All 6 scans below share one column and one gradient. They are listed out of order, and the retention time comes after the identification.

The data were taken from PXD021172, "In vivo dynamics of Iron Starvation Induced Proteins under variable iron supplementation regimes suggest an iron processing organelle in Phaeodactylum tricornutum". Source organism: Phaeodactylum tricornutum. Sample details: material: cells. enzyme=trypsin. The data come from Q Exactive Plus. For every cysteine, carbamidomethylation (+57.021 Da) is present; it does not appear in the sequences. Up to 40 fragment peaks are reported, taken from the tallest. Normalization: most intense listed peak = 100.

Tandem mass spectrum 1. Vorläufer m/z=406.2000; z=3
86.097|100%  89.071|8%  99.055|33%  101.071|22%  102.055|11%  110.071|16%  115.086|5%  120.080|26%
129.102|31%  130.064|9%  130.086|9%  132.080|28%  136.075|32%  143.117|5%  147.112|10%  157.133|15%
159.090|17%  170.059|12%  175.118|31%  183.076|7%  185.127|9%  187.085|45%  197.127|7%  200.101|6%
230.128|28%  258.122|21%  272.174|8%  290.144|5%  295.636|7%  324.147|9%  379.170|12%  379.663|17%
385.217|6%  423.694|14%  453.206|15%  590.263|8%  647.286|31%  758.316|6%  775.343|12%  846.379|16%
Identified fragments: 175.12 (y1 +R), 290.14 (y2 +D), 453.21 (y3 +Y), 590.26 (y4 +H), 295.64 (y4++), 647.29 (y5 +G), 324.15 (y5++), 775.34 (y6 +Q), 846.38 (y7 +A), 423.69 (y7++), 258.12 (b2 +AW), 758.32 (y6-NH3), 379.17 (y6-H2O++), 379.66 (y6-NH3++), 230.13 (a2), 157.13 (int(IA-CO)), 185.13 (int(IA)), 200.10 (int(AQ)), 86.10 (imm(L/I)), 101.07 (imm(Q)), 110.07 (imm(H)), 136.08 (imm(Y)), 159.09 (imm(W))
Sequence: AWIAQGHYDR
Estimated confidence: high, 99%
tR = 23.1 min

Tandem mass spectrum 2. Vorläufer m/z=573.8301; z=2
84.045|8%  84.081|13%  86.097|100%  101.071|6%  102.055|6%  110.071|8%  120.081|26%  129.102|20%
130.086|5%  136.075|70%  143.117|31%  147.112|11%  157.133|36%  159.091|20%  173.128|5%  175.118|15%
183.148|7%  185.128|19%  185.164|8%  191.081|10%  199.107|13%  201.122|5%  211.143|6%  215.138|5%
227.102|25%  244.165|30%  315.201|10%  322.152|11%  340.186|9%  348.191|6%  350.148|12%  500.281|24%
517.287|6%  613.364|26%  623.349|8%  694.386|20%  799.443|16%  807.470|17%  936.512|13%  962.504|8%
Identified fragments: 175.12 (y1 +R), 623.35 (y5), 694.39 (y6 +A), 807.47 (y7 +I), 936.51 (y8 +E), 517.29 (y9++ +P), 211.14 (b2 +LP), 340.19 (b3 +E), 183.15 (a2), 84.05 (imm(E-H2O)), 86.10 (imm(L/I)), 102.06 (imm(E)), 136.08 (imm(Y))
Sequence: LPEIAATIYR
Estimated confidence: high, 99%
tR = 49.6 min

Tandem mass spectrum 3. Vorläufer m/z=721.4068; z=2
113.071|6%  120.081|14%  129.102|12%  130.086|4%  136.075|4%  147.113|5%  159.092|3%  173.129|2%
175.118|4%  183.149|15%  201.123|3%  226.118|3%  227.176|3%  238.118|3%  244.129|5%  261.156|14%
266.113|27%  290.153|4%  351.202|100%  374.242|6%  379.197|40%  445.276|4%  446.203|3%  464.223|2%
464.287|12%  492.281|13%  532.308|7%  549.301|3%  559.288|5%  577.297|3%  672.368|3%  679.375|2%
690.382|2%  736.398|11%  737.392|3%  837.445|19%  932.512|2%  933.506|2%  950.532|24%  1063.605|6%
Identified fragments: 147.11 (y1 +K), 261.16 (y2 +N), 374.24 (y3 +L), 445.28 (y4 +A), 532.31 (y5 +S), 679.38 (y6 +F), 736.40 (y7 +G), 837.45 (y8 +T), 950.53 (y9 +L), 1063.61 (y10 +I), 266.11 (b3 +(pyro)-QGP), 379.20 (b4 +I), 492.28 (b5 +I), 129.10 (y1-H2O), 130.09 (y1-NH3), 244.13 (y2-NH3), 932.51 (y9-H2O), 933.51 (y9-NH3), 238.12 (a3), 351.20 (a4), 464.29 (a5), 227.18 (int(II)), 120.08 (imm(F))
Sequence: (pyro)-QGPIILTGFSALNK
Estimated confidence: high, 99%
tR = 82.6 min

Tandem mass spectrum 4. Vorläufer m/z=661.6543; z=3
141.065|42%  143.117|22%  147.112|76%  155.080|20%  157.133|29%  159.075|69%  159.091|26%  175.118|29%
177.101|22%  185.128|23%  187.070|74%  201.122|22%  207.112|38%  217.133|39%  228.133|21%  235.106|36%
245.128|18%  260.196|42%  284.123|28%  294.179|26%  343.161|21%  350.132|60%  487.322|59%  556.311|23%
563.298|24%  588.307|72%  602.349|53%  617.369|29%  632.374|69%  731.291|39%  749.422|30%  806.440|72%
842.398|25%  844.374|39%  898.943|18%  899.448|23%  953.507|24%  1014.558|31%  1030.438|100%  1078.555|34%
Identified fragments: 147.11 (y1 +K), 260.20 (y2 +L), 487.32 (y5 +GGL), 602.35 (y6 +D), 749.42 (y7 +F), 806.44 (y8 +G), 953.51 (y9 +F), 842.40 (y16++), 898.94 (y17++ +L), 187.07 (b2 +GE), 1030.44 (b10), 159.08 (a2), 228.13 (int(GGL)), 343.16 (int(DGGL)), 899.45 (y17++ iso1)
Sequence: GELTDRDAGDFGFDGGLLK
Estimated confidence: high, 98%
tR = 56.8 min

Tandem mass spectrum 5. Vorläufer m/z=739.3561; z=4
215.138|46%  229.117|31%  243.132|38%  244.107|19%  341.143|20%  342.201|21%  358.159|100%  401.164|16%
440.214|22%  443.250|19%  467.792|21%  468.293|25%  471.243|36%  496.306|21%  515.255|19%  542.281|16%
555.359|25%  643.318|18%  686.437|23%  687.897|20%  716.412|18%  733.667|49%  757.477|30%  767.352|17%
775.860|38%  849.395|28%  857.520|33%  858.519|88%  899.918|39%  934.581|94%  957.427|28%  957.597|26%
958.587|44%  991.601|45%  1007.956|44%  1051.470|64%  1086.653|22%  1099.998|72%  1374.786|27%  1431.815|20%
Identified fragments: 515.26 (y5), 643.32 (y6 +Q), 775.86 (y14++), 849.40 (y15++ +F), 899.92 (y16++ +T), 957.43 (y17++ +D), 1007.96 (y18++ +T), 1051.47 (y19++ +S), 1100.00 (y20++ +P), 733.67 (y20+++), 767.35 (y21+++ +T), 243.13 (b2 +IE), 358.16 (b3 +D), 471.24 (b4 +L), 215.14 (a2), 443.25 (a4), 229.12 (int(DL)), 342.20 (int(DLL)), 401.16 (int(PSTD))
Sequence: IEDLLATPSTDTFSSARDVYEQGSHSK
Estimated confidence: high, 99%
tR = 50.2 min

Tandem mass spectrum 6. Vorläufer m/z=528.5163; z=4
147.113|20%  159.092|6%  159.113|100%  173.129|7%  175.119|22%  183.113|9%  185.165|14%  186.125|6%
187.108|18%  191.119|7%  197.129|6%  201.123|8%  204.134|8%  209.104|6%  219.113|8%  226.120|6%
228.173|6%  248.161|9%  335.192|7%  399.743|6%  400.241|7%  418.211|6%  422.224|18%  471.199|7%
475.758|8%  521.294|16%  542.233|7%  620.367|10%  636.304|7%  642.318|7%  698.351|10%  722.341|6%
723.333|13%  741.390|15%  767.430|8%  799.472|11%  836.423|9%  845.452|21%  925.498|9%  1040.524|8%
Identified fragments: 147.11 (y1 +K), 248.16 (y2 +T), 335.19 (y3 +S), 422.22 (y4 +S), 521.29 (y5 +V), 620.37 (y6 +V), 767.43 (y7 +F), 925.50 (y9 +GT), 1040.52 (y10 +D), 642.32 (y18+++), 187.11 (b2 +SV), 159.09 (y3-H2O++), 159.11 (a2), 209.10 (int(HA)), 471.20 (int(FGEH))
Sequence: SVFGEHATNKDGTFVVSSTK
Estimated confidence: high, 99%
tR = 28.6 min